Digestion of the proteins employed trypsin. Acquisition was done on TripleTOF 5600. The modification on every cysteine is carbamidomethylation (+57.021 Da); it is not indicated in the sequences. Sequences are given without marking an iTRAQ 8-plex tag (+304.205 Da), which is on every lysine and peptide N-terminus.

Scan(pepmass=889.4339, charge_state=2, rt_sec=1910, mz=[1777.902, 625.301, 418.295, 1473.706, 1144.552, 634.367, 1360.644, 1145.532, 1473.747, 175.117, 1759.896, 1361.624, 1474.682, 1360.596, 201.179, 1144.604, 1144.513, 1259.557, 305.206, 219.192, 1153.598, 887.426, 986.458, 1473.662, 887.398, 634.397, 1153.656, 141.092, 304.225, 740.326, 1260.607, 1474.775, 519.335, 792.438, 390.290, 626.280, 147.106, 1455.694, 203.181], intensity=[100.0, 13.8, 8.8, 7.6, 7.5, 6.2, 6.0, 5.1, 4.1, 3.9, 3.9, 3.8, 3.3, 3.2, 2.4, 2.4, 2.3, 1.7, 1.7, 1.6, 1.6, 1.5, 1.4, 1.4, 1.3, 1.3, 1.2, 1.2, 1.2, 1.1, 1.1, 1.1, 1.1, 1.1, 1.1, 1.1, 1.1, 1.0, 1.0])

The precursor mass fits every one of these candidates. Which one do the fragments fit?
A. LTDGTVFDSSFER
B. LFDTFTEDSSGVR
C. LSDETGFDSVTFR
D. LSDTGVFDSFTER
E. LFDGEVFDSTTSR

Answer: A
b and y ions matched to peaks: 13 for A, 4 for B, 3 for C, 3 for D and 3 for E.

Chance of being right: 0.99
Assignments: {"175.117": "y1", "418.295": "b1", "519.335": "b2", "625.301": "y5", "634.367": "b3", "740.326": "y6", "792.438": "b5", "887.398": "y7", "986.458": "y8", "1144.513": "y10", "1153.598": "b8", "1259.557": "y11", "1360.596": "y12"}